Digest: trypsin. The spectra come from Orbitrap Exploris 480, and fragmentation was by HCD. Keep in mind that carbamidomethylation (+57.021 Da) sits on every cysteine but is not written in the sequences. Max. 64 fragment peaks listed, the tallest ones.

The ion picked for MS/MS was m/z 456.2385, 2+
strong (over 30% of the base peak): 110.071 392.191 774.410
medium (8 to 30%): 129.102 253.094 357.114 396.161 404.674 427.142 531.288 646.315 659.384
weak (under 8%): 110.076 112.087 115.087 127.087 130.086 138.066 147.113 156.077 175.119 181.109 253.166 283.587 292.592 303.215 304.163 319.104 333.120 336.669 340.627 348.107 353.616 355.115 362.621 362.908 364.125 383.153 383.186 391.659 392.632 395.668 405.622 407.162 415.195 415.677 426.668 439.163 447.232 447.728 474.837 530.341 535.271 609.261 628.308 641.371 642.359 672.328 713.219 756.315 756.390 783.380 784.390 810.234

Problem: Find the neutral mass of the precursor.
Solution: It is 910.462 Da, since (m/z − 1.00728) × 2 gives that value.

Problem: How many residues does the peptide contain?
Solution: 7 residues long.

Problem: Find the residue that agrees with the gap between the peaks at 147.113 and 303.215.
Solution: Observed 156.102, residue mass 156.101, matched to arginine (R).

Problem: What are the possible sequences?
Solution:
- HDENIRK, probability 99%

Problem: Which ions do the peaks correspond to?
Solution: 147.113: y1, 303.215: y2, 530.341: y4, 659.384: y5, 774.410: y6, 253.094: b2, 609.261: b5, 383.186: b6++, 129.102: y1-H2O, 130.086: y1-NH3, 641.371: y5-H2O, 642.359: y5-NH3, 364.125: b3-H2O, 447.232: parent-H2O++, 447.728: parent-NH3++, 110.071: H immonium, 112.087: R-NH3 immonium

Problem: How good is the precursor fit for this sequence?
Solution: theoretical_mz=456.2383; error=+0.4 ppm.

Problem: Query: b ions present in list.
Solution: b2, b5 and b6.